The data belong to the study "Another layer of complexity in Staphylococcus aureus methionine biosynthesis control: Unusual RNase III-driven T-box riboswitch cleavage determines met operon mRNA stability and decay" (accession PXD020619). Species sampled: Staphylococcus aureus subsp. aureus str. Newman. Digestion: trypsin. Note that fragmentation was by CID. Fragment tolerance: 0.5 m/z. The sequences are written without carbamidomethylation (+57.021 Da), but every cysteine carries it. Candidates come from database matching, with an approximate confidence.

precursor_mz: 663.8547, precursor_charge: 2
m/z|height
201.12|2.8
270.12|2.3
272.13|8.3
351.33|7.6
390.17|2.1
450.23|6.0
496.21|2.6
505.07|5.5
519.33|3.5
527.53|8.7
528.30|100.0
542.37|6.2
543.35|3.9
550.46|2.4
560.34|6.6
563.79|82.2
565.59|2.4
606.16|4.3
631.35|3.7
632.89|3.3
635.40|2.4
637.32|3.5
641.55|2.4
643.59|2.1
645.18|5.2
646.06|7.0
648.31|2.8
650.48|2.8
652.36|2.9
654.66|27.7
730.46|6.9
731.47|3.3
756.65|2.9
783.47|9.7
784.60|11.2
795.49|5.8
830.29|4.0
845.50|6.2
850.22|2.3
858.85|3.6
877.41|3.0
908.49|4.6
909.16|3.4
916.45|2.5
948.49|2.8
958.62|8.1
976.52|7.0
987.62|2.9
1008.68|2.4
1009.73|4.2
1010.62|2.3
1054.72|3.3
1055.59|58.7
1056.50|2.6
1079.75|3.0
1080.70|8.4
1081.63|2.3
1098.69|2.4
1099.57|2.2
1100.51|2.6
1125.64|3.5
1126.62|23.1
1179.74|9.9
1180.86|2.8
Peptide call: SIAPYETDVPVK(+8.01), probability 99%
PTMs: a heavy SILAC label on K12; Formula: C54[13C]6H95N11[15N]2O20; Calculated mass: 1325.6958 Da; Matched intensity: 62%; Bonds covered: 6 of 11; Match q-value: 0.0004; Protein: ABC transporter, substrate-binding protein (NWMN_0173, A0A0H3KDN6); Residues: 39-50
Peak assignments:
y4 450.23
y7 795.49
y8 958.62
y9 1055.59
y9^2 528.30
y10 1126.62
y10^2 563.79
b2 201.12
b3 272.13
b8 877.41
b9 976.52
a9 948.49
p-H2O^2 654.66
y9 13C 1056.50